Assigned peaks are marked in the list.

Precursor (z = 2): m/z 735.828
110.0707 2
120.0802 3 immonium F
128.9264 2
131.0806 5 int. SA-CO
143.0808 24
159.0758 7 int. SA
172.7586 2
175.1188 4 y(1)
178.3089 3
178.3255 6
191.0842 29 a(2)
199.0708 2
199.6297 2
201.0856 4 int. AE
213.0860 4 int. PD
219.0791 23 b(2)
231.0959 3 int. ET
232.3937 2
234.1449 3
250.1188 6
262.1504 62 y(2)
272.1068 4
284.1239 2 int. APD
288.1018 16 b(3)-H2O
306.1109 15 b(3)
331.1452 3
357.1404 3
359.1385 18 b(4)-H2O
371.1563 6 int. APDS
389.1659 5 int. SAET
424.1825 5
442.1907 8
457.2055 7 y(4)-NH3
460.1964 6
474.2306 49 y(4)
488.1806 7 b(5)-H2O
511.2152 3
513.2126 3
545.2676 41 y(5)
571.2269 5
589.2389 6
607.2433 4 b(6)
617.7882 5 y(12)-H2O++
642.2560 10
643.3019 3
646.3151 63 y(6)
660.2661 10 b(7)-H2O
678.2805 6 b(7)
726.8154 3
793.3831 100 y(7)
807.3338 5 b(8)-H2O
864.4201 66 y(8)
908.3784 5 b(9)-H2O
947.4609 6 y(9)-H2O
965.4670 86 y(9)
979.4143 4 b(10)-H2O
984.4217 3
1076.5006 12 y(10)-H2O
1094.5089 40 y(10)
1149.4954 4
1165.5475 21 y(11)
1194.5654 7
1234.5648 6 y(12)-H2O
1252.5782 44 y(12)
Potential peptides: {"SMSAETAFTAPDSR": 0.99}
Mods: none
Molecular formula: C60H95N17O24S
Theoretical neutral mass: 1469.6457 Da
Cleavages seen: 11 of 13
Precursor neutral mass: 1469.641 Da
Order taken from the database: S1-M2, P11-D12

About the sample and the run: The study covers Yarrowia lipolytica and Rhodotorula toruloides. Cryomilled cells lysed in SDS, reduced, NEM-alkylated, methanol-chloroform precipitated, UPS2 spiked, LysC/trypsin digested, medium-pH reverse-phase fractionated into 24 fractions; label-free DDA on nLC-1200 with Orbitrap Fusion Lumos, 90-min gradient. The proteins underwent trypsin digestion. These are HCD spectra.